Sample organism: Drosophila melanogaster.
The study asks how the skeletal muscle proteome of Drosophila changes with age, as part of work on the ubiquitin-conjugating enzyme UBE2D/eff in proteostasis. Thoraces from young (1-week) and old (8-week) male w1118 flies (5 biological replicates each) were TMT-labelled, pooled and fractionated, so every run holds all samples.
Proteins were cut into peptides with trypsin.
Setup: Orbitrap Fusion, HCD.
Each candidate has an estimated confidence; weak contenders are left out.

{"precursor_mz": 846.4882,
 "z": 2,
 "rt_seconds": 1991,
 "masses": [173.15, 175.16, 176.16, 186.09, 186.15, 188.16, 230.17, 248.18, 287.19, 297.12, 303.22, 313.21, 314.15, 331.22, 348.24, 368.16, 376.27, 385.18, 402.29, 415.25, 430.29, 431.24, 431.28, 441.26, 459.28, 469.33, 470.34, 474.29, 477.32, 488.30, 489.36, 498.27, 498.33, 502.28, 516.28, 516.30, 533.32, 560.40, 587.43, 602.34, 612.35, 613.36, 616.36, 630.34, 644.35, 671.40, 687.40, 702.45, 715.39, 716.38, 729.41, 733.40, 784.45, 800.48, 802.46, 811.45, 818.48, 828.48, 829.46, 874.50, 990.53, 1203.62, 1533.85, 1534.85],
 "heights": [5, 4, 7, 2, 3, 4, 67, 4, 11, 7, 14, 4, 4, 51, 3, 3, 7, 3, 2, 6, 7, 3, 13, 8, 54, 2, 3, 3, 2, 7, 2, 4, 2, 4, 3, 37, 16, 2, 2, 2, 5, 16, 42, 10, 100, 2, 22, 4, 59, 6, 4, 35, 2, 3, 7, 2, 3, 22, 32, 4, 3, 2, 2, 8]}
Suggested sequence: [TMT6plex]-K[TMT6plex]DGDEEALK[TMT6plex] (good)
Matched intensity: 13%; Protein's organism: Drosophila melanogaster; Measured neutral mass: 1690.962 Da; Order taken from the database: G3-D4
Marked peaks: cleaved tag 230.17; y1 376.27; y2 489.36; b5++ 502.28; y3 560.40; b1 587.43; b2 702.45; y5 818.48; b4 874.50; y7 990.53; b7 1203.62